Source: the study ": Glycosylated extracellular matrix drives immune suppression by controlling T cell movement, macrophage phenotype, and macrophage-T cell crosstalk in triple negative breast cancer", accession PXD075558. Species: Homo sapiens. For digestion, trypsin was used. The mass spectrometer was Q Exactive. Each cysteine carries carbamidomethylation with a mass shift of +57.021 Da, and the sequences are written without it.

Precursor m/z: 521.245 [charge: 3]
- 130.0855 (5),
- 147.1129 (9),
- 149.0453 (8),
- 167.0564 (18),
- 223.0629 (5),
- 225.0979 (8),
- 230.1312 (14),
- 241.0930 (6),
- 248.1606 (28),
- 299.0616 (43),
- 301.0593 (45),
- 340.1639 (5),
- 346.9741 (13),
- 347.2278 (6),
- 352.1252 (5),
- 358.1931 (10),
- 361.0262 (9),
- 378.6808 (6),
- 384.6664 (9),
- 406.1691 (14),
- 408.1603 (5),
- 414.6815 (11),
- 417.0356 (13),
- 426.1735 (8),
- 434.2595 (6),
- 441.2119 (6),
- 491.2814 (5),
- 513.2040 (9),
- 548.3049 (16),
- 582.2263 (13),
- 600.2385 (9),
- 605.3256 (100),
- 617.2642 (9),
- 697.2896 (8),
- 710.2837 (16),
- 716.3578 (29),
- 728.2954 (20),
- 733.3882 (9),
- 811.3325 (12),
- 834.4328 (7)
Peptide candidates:
* [+43.0058]-ASSHSSQTQGGGSVTK	highly likely
Mods: carbamylation on the N-terminus | Theoretical neutral mass: 1560.7128 Da | Explained intensity: 59% | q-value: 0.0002 | Source protein: Prelamin-A/C (LMNA, P02545) | Taxon: Homo sapiens | Measured neutral mass: 1560.713 Da | Residues the ladder does not order: A1-H4
Ion assignments: 147.1129 y1, 248.1606 y2, 347.2278 y3, 434.2595 y4, 491.2814 y5, 548.3049 y6, 605.3256 y7, 733.3882 y8, 834.4328 y9, 426.1735 b4, 513.2040 b5, 600.2385 b6, 728.2954 b7, 130.0855 y1-NH3, 716.3578 y8-NH3, 358.1931 y8-H2O++, 408.1603 b4-H2O, 582.2263 b6-H2O, 710.2837 b7-H2O, 811.3325 b8-H2O, 406.1691 b8-H2O++, 225.0979 internal-SH